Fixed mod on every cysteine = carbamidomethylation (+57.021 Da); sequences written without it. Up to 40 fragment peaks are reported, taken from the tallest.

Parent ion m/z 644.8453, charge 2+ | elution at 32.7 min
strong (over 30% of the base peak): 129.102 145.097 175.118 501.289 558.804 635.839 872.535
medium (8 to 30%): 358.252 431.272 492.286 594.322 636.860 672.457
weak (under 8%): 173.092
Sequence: TADEAEKLKQR
Probability: 99%
Modifications: none
Monoisotopic mass: 1287.6783 Da
Mass error: -1.7 ppm
Backbone bonds with an ion: 7 of 10
Protein match: Peptidyl-prolyl cis-trans isomerase C (ppiC-I, Q88IC9)
Species: Pseudomonas putida
Residues whose order the peaks leave open: A5-E6, K7-L8, K9-Q10
Peak labels: a2 (145.10) | b2 (173.09) | y1 (175.12) | y3 (431.27) | y8-H2O++ (492.29) | y8++ (501.29) | y9++ (558.80) | y10++ (594.32) | p-H2O++ (635.84) | y5 (672.46) | y7 (872.54)

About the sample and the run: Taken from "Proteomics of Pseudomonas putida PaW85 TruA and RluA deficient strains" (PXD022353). Source species: Pseudomonas putida KT2440. The sample: strain: PaW85 (KT2440 isogenic); material: whole cells; genotype: truA deletion; medium: M9 glucose + casamino acids; time: mid-log phase. Cleaved with trypsin. MS/MS acquired on LTQ Orbitrap XL.